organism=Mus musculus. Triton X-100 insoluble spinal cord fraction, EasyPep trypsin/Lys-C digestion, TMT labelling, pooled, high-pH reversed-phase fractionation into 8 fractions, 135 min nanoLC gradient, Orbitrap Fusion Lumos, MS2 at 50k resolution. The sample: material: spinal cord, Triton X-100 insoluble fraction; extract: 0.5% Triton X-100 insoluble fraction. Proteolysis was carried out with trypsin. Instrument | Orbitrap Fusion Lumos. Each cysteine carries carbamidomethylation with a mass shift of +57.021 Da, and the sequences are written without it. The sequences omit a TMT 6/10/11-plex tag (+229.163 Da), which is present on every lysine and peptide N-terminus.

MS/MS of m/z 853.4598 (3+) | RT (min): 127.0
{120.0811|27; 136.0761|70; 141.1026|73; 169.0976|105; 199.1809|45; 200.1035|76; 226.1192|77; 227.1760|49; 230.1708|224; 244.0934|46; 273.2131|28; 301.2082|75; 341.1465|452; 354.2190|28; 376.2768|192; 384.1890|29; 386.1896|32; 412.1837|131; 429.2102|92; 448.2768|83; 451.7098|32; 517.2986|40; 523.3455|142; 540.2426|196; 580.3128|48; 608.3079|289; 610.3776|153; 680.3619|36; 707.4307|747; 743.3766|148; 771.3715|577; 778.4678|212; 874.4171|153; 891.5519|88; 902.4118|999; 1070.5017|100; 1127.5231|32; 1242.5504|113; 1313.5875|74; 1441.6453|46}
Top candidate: AFCYMPAGDAQLLLAPSFK (99%)
Mods: only the fixed ones
Calculated monoisotopic mass: 2557.3479 Da
Precursor error: +3.8 ppm
Intensity explained: 96%
Cleavages seen: 16 of 18
From protein: Leucine-rich repeat LGI family member 3 (Lgi3, Q8K406)
Position in protein: 515-533
Taxon: Mus musculus
Observed mass: 2557.358 Da
Fragment assignments:
{120.0811|27 <immonium F>; 136.0761|70 <immonium Y>; 141.1026|73 <PA-CO internal>; 169.0976|105 <PA internal>; 199.1809|45 <LL-CO internal>; 200.1035|76 <AQ internal>; 226.1192|77 <PAG internal>; 227.1760|49 <LL internal>; 230.1708|224 <tag ion>; 244.0934|46 <AGD internal>; 273.2131|28 <a1>; 301.2082|75 <b1>; 341.1465|452 <PAGD internal>; 354.2190|28 <y4++>; 376.2768|192 <y1>; 384.1890|29 <none>; 386.1896|32 <none>; 412.1837|131 <PAGDA internal>; 429.2102|92 <none>; 448.2768|83 <b2>; 451.7098|32 <none>; 517.2986|40 <none>; 523.3455|142 <y2>; 540.2426|196 <PAGDAQ internal>; 580.3128|48 <a3>; 608.3079|289 <b3>; 610.3776|153 <y3>; 680.3619|36 <none>; 707.4307|747 <y4>; 743.3766|148 <a4>; 771.3715|577 <b4>; 778.4678|212 <y5>; 874.4171|153 <a5>; 891.5519|88 <y6>; 902.4118|999 <b5>; 1070.5017|100 <b7>; 1127.5231|32 <b8>; 1242.5504|113 <b9>; 1313.5875|74 <b10>; 1441.6453|46 <b11>}